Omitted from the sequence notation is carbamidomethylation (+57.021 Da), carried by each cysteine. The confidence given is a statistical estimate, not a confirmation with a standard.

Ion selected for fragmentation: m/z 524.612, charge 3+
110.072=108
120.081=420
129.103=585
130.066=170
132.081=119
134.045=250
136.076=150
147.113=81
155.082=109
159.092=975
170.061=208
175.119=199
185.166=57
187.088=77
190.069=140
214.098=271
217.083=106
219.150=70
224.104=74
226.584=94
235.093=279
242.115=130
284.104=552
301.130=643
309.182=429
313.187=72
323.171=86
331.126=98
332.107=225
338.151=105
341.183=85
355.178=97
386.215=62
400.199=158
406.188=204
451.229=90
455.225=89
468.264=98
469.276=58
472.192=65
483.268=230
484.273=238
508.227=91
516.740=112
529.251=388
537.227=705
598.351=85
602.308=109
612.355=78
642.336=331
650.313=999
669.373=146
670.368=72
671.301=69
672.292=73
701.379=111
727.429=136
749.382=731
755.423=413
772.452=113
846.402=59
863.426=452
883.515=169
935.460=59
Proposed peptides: {"RWADIIKPGSVNTD": "99%"}
Modifications: none; Formula: C69H110N20O22; Share of listed intensity explained: 31%; Cleavages seen: 7 of 13; Precursor neutral mass: 1570.814 Da
Peak labels: y1 134.045 | imm W 159.092 | y2-H2O 217.083 | internal PGS-H2O 224.104 | y2 235.093 | internal PGS 242.115 | y3-H2O 331.126 | y3-NH3 332.107 | internal PGSV 341.183 | y8-H2O(2+) 400.199 | internal PGSVN 455.225 | b4 529.251 | b11(2+) 612.355 | b5 642.336 | b12(2+) 669.373 | y7-H2O 671.301 | y7-NH3 672.292 | a6 727.429 | b6 755.423 | b7 883.515

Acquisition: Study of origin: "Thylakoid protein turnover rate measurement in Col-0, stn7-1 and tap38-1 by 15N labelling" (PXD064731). Sampled organism(s): Arabidopsis thaliana. The sample: strain: Col-0; genotype: wild type; treatment: 15N metabolic labelling. The digesting enzyme was trypsin. Spectra were recorded on Orbitrap Exploris 240 using HCD fragmentation.